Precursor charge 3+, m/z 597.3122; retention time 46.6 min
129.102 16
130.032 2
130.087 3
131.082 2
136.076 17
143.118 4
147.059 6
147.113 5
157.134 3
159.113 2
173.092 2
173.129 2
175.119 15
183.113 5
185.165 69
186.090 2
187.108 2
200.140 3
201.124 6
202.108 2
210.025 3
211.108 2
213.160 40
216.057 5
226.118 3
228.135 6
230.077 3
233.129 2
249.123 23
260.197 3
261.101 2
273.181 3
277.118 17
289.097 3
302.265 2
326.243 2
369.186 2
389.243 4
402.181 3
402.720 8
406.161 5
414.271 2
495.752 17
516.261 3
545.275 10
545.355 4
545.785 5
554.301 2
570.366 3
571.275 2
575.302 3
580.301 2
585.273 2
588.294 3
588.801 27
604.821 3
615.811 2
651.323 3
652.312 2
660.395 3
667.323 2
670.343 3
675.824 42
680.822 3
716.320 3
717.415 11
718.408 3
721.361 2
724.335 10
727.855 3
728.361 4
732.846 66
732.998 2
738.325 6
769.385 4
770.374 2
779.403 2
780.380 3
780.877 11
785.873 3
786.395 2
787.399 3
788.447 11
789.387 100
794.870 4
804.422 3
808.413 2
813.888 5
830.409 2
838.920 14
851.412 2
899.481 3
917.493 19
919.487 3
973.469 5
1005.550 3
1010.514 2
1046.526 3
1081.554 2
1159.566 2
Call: LVLNC[Propionamide]SVGESGDRLTR [probable]
Formula: C73H128N24O26S; Precursor error: -0.3 ppm; Share of listed intensity explained: 60%; Protein's organism: Ectocarpus siliculosus; Observed mass: 1788.915 Da; Residues whose order the peaks leave open: S6-V7, G8-E9, S10-D12, R13-T15
Ion assignments:
| m/z | ion |
|---|---|
| 789.387 | y14++ |
| 185.165 | a2 |
| 732.846 | y13++ |
| 675.824 | y12++ |
| 213.160 | b2 |
| 588.801 | y11++ |
| 495.752 | y9++ |
| 175.119 | y1 |
| 838.920 | y15++ |
| 780.877 | y14-NH3++ |
| 724.335 | y13-NH3++ |
| 402.720 | y7++ |
| 228.135 | internal-LN |
| 973.469 | y9-NH3 |
| 545.355 | y4 |
| 289.097 | internal-NC[Propionamide] |
| 780.380 | y14-H2O++ |
| 787.399 | y7-NH3 |
| 273.181 | y4++ |
| 402.181 | internal-LNC[Propionamide] |
| 200.140 | internal-LN-CO |
| 830.409 | y15-NH3++ |
| 261.101 | internal-NC[Propionamide]-CO |
| 1159.566 | y11-NH3 |
| 187.108 | internal-SV |
| 808.413 | b15++ |
| 159.113 | internal-SV-CO |
| 326.243 | b3 |

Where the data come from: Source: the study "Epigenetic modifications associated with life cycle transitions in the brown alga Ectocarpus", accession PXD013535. The sample derives from Ectocarpus siliculosus. The sample: strain: Ec32; material: histones from isolated nuclei; extract: acid-extracted histones, SDS-PAGE gel band, protease digest. Digested with trypsin. MS/MS on Q Exactive HF-X, fragmentation by HCD.